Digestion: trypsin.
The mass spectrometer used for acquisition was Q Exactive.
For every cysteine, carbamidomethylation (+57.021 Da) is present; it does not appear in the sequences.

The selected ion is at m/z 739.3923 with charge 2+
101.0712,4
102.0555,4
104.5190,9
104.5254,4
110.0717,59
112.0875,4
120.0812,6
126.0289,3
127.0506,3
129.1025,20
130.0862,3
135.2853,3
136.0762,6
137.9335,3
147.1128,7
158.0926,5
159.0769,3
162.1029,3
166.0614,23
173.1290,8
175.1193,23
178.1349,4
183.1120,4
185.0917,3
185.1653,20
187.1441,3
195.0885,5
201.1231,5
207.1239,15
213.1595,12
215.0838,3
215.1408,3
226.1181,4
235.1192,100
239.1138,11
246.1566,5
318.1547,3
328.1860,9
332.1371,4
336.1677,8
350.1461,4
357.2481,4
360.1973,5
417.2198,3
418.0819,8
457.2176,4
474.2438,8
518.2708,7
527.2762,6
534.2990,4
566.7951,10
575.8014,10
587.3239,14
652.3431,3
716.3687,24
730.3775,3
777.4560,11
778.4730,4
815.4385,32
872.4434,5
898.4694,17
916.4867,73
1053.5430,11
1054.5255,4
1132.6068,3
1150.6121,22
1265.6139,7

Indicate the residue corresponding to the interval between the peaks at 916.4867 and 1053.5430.
The residue mass of histidine (H) is 137.0589, which matches the gap of 137.0563.

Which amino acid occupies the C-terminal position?
Residue: arginine (R).

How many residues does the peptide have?
A total of 13 residues.

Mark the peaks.
imm. Q = 101.0712, imm. E = 102.0555, imm. H = 110.0717, imm. R-NH3 = 112.0875, y1-NH3 = 158.0926, int(TV-CO) = 173.1290, y1 = 175.1193, int(TV-H2O) = 183.1120, a2 = 185.1653, int(TV) = 201.1231, int(PH-CO) = 207.1239, b2 = 213.1595, int(PH) = 235.1192, int(HT) = 239.1138, int(PHT-H2O) = 318.1547, b3 = 328.1860, int(PHT) = 336.1677, int(DPH) = 350.1461, y3 = 360.1973, y4-NH3 = 457.2176, y4 = 474.2438, y9-H2O++ = 518.2708, y9++ = 527.2762, y10-H2O++ = 566.7951, y10++ = 575.8014, y5 = 587.3239, b12++ = 652.3431, y6 = 716.3687, parent-H2O++ = 730.3775, y7 = 815.4385, y8-H2O = 898.4694, y8 = 916.4867, y9 = 1053.5430, y10 = 1150.6121, y11 = 1265.6139

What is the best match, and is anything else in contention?
IVDPHTVEINGQR 0.99

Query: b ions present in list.
b2, b3 and b12.